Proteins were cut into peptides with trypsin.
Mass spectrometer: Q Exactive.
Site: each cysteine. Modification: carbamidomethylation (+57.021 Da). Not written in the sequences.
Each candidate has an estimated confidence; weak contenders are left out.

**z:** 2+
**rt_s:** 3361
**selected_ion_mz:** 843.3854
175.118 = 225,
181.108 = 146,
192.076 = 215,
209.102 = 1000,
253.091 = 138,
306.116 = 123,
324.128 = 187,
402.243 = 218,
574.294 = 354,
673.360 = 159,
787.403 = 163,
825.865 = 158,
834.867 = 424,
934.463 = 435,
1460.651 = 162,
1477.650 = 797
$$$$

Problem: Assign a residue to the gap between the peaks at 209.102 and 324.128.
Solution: The residue matching the gap of 115.026 is aspartate (D), residue mass 115.027.

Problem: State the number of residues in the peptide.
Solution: Number of residues: 15.

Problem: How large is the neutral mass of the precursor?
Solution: First m/z − 1.00728, then × 2: 1684.756 Da.

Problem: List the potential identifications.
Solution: AHDENNAFNVGDQVR, secure

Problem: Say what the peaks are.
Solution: y1 = 175.118 | a2 = 181.108 | b2 = 209.102 | int HD = 253.091 | b3-H2O = 306.116 | b3 = 324.128 | y3 = 402.243 | y5 = 574.294 | y6 = 673.360 | y7 = 787.403 | precursor-NH3++ = 834.867 | y8 = 934.463 | y13 = 1477.650

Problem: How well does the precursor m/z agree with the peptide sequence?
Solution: Taking 843.3850 as the calculated m/z, the error equals +0.5 ppm.

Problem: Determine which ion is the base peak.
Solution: m/z 209.102 is labelled b2, which refers to the first 2 residues (AH), charge 1+.

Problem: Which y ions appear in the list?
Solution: y1, y3, y5, y6, y7, y8 and y13.

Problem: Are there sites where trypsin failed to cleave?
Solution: None were missed.